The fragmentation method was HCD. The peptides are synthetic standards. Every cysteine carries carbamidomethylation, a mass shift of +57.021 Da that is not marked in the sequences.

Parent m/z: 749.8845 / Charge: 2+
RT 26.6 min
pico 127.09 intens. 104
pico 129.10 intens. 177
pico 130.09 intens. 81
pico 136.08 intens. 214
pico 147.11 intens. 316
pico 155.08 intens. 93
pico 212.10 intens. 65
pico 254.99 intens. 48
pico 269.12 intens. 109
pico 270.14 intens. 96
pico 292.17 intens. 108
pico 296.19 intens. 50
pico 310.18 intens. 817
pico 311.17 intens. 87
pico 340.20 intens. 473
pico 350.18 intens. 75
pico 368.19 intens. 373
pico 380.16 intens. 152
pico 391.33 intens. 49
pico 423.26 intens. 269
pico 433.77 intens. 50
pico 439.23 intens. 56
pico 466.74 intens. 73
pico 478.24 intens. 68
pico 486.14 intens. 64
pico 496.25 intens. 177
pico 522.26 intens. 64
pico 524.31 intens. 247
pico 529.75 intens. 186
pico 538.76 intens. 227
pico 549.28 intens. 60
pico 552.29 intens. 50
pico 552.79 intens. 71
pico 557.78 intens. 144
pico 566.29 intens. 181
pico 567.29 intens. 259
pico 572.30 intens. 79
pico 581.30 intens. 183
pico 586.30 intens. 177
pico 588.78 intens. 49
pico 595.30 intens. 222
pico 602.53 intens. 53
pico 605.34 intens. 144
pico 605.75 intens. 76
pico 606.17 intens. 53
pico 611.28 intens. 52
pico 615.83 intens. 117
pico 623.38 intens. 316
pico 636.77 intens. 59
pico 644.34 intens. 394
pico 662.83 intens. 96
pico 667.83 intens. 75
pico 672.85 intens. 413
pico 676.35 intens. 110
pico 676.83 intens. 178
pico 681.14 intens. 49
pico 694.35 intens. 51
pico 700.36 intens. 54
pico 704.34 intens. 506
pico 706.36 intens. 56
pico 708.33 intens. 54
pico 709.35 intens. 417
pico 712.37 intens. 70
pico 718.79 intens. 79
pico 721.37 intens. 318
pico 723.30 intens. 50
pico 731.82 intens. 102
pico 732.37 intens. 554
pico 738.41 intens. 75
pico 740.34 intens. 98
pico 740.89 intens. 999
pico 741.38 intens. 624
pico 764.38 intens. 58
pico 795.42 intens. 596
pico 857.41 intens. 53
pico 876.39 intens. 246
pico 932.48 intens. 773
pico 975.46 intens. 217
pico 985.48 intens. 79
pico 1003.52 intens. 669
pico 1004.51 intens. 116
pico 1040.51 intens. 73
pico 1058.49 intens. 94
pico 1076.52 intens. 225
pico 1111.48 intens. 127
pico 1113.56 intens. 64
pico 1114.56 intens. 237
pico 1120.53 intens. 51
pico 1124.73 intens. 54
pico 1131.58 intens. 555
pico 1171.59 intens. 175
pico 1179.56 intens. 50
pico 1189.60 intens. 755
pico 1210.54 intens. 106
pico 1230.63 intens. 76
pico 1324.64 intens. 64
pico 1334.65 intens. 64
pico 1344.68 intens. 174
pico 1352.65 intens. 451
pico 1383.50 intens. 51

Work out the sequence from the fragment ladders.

A neutral mass of 1497.754 Da follows from the precursor at m/z 749.8845 with charge 2+.

Here is the y series, read from the C-terminus and starting from water plus a proton (19.018):
y1 147.11: +128.09 = K
y2 310.18: +163.07 = Y
y3 423.26: +113.08 = L/I
y4 524.31: +101.05 = T
y5 623.38: +99.07 = V
y6 738.41: +115.03 = D
y7 795.42: +57.01 = G
y8 932.48: +137.06 = H
y9 1003.52: +71.04 = A
y10 1131.58: +128.06 = Q
y11 1230.63: +99.05 = V
y(n) 1344.68: +114.05 = tentatively N, or G + G
The last y ion falls 154.08 short of MH+, which corresponds to a gap that may be G + P (this step gives no order)

b series from the N-terminal end, starting value H+ (1.007):
b2 155.08: +154.07 = a gap that may be G + P (this step gives no order)
b3 212.10: +57.02 = G
b4 269.12: +57.02 = G
b5 368.19: +99.07 = V
b6 496.25: +128.06 = Q
b7 567.29: +71.04 = A
b8 704.34: +137.05 = H
b10 876.39: +172.05 = a gap that may be D + G (this step gives no order)
b11 975.46: +99.07 = V
b12 1076.52: +101.06 = T
b13 1189.60: +113.08 = L/I
b14 1352.65: +163.05 = Y
From the last b ion to the whole peptide (MH+, less water): 128.10 = K

The steps fix (154.07 Da)GGVQAHGDVTLYK, where a mass stands for residues that they leave open. L = Leu or Ile.

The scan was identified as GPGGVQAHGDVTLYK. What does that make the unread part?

- GP: calculated 154.074, observed 154.07
Calculated mass 1497.758 Da; observed 1497.754 Da.

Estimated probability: 0.99
Assigned peaks: precursor-H2O²⁺ = 740.89, y2 = 310.18, y8 = 932.48, b13 = 1189.60, y9 = 1003.52, precursor-NH3²⁺ = 741.38, y7 = 795.42, y10 = 1131.58, b8 = 704.34, a5 = 340.20, b14 = 1352.65, y13²⁺ = 672.85, y12²⁺ = 644.34, b5 = 368.19, y14²⁺ = 721.37, y1 = 147.11, y5 = 623.38, y3 = 423.26, b7 = 567.29, y4 = 524.31, b10 = 876.39, y10-NH3 = 1114.56, b12²⁺ = 538.76, b12 = 1076.52, b13²⁺ = 595.30, b11 = 975.46, imm. Y = 136.08, b12-H2O²⁺ = 529.75, y10²⁺ = 566.29, b14²⁺ = 676.83, b6 = 496.25, y1-H2O = 129.10, b13-H2O²⁺ = 586.30, b13-H2O = 1171.59, y13 = 1344.68, y10-NH3²⁺ = 557.78, y11²⁺ = 615.83, a8 = 676.35, b4 = 269.12, y2-H2O = 292.17, a2 = 127.09, b12-H2O = 1058.49, b2 = 155.08, y1-NH3 = 130.09, y11 = 1230.63, b14-H2O²⁺ = 667.83, y6 = 738.41, b5-H2O = 350.18, y8²⁺ = 466.74, y14-H2O²⁺ = 712.37, b6-H2O = 478.24, b3 = 212.10, y10-H2O = 1113.56, b14-H2O = 1334.65, b7-H2O = 549.28, PGGVQ internal = 439.23